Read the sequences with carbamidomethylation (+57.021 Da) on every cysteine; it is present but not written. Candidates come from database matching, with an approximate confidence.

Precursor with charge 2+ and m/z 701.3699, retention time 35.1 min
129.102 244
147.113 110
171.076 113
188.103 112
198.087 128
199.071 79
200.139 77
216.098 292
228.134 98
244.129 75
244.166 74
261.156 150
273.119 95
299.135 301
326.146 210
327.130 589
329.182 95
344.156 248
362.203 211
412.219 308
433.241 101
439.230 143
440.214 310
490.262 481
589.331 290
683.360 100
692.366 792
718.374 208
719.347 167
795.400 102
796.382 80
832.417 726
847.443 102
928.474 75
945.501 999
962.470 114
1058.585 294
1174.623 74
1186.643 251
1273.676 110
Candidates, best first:
1. QSGAILNEVGATNK | 99%
Formula: C58H100N18O22; Monoisotopic mass: 1400.7260 Da; Share of listed intensity explained: 83%; Cleavages seen: 13 of 13; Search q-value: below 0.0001; Precursor neutral mass: 1400.725 Da; Residues whose order the peaks leave open: none
Fragment ions:
129.102	y1-H2O
147.113	y1
188.103	a2
198.087	b2-H2O
199.071	b2-NH3
216.098	b2
244.129	y2-NH3
261.156	y2
273.119	b3
326.146	b4-H2O
327.130	b4-NH3
329.182	int. SGAI
344.156	b4
362.203	y3
433.241	y4
439.230	b5-H2O
440.214	b5-NH3
490.262	y5
589.331	y6
692.366	precursor-H2O++
718.374	y7
795.400	b8-H2O
796.382	b8-NH3
832.417	y8
928.474	y9-NH3
945.501	y9
1058.585	y10
1186.643	y12
1273.676	y13
Apparently also in the isolation window: QVLVDKPDFQGR [z=2] - b2 228.134, y6 719.347, y7 847.443, y8 962.470, y10 1174.623

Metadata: Species in the dataset: Sulfurospirillum multivorans and Sulfurospirillum cavolei NBRC 109482. Proteomics of Sulfurospirillum multivorans and Sulfurospirillum cavolei to study fermentative hydrogen production. Cells were grown on pyruvate alone (fermentation) or pyruvate with fumarate as electron acceptor (respiration), and their proteomes were compared to identify the hydrogenase and enzymes involved in fermentation. Recorded for this sample: material: cells; extract: crude extract, short SDS gel cleanup. Digestion was done with trypsin. The instrument in this experiment was Orbitrap Fusion; ions were fragmented by HCD.